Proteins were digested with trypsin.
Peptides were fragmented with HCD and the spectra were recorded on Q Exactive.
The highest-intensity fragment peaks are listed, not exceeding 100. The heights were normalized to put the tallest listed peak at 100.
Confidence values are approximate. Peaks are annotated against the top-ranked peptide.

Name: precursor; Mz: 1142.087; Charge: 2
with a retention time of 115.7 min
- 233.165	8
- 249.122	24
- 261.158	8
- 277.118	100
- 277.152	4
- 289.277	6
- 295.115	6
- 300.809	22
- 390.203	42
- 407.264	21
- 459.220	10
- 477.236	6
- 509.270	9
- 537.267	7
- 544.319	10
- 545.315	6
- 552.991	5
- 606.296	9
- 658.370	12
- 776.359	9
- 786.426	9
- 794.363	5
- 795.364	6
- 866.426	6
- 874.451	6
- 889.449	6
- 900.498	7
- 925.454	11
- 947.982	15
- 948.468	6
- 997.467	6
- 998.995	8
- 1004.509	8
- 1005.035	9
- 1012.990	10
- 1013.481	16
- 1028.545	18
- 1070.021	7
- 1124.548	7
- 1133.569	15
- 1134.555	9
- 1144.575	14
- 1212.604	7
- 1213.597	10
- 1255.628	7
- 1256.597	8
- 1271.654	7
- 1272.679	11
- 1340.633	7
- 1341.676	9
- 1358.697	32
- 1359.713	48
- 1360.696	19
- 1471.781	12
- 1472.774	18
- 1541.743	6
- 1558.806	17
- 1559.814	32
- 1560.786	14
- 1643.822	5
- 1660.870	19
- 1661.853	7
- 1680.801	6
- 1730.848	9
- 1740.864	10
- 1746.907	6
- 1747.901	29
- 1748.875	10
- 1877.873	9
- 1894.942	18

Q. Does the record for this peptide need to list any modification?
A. None.

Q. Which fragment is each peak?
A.
* 407.264 = y3+
* 544.319 = y4+
* 658.370 = y5+
* 786.426 = y6+
* 1028.545 = y8+
* 1271.654 = y10+
* 1358.697 = y11+
* 1471.781 = y12+
* 1558.806 = y13+
* 1746.907 = y15+
* 277.118 = b2+
* 390.203 = b3+
* 537.267 = b4+
* 925.454 = b8+
* 1255.628 = b11+
* 1341.676 = y11-NH3+
* 606.296 = b5-H2O+
* 794.363 = b7-H2O+
* 249.122 = a2+
* 509.270 = a4+
* 1133.569 = prec-NH3++
* 233.165 = IF-CO internal
* 261.158 = IF internal
* 795.364 = b7-H2O+ isotope
* 1472.774 = y12+ isotope

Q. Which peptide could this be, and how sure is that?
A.
1. FEIFSTSISKDELQNHFIK, 0.99